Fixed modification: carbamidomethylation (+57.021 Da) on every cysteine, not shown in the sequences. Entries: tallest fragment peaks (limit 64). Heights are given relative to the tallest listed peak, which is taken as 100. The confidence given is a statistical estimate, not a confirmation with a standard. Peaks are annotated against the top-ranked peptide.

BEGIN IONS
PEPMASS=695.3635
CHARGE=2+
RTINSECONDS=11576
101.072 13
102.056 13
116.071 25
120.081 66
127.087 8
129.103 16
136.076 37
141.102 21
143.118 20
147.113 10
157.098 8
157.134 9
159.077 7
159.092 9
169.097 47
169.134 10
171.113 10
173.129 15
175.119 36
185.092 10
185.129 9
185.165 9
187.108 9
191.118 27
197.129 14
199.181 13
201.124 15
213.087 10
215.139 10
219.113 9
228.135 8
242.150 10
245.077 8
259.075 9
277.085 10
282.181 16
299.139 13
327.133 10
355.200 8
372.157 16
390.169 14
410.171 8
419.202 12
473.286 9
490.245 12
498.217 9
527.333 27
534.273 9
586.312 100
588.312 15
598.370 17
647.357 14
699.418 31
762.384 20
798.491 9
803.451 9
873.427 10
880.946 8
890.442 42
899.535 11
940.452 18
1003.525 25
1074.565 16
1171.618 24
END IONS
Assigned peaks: {"y1 +R": 175.12, "y4 +MVE": 534.27, "y5 +L": 647.36, "y6 +D": 762.38, "y7 +Q": 890.44, "y8 +I": 1003.53, "y9 +A": 1074.57, "y10 +P": 1171.62, "y10++": 586.31, "b2 +AF": 219.11, "a2": 191.12, "internal-PAI": 282.18, "immonium Q": 101.07, "immonium E": 102.06, "immonium F": 120.08}
Putative peptide: AFPAIQDLMVER
Match probability: 0.99
Runners-up: none found
Modified residues: none | Calculated mass: 1388.7122 Da | Error: +0.2 ppm | Intensity explained: 39% | Order not shown by the fragments: A1-F2, M9-E11

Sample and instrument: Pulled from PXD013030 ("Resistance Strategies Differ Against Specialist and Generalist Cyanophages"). Protease: trypsin. Setup: Q Exactive, HCD.